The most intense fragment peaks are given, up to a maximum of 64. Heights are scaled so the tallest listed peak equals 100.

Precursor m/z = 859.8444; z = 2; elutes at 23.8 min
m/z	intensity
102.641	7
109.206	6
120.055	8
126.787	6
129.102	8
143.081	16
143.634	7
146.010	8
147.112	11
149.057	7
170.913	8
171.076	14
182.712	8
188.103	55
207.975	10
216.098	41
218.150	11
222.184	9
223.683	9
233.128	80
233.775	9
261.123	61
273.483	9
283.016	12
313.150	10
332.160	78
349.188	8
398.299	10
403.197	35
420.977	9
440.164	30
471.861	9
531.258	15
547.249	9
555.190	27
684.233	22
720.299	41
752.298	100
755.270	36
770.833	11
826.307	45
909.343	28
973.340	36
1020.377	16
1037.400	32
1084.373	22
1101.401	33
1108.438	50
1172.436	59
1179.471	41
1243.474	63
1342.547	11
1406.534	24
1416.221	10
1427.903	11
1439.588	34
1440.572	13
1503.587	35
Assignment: NTPYAAQM[Oxidation]AAEDC[Cysteinyl]AK, 90%
Modifications: oxidation on M8 and cysteinylation on C13; Intensity explained: 84%; Cleavages seen: 13 of 14; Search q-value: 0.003; Organism: Prevotella intermedia; Precursor neutral mass: 1717.674 Da
Ions assigned: 129.102 y1-H2O, 143.081 int(AA), 147.112 y1, 188.103 a2, 216.098 b2, 218.150 y2, 233.128 int(PY-CO), 261.123 int(PY), 313.150 b3, 332.160 int(PYA), 403.197 int(PYAA), 440.164 y3, 531.258 int(PYAAQ), 547.249 b5, 555.190 y4, 684.233 y5, 720.299 y13-CH4SO(2+), 752.298 y13(2+), 755.270 y6, 826.307 y7, 909.343 y8-CH4SO, 973.340 y8, 1037.400 y9-CH4SO, 1084.373 y9-NH3, 1101.401 y9, 1108.438 y10-CH4SO, 1172.436 y10, 1179.471 y11-CH4SO, 1243.474 y11, 1342.547 y12-CH4SO, 1406.534 y12, 1439.588 y13-CH4SO, 1503.587 y13

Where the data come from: Sample origin: Prevotella intermedia ATCC 25611 = DSM 20706. Recorded for this sample: strain: ATCC 25611. Proteins were digested with trypsin. The instrument in this experiment was Orbitrap Fusion Lumos.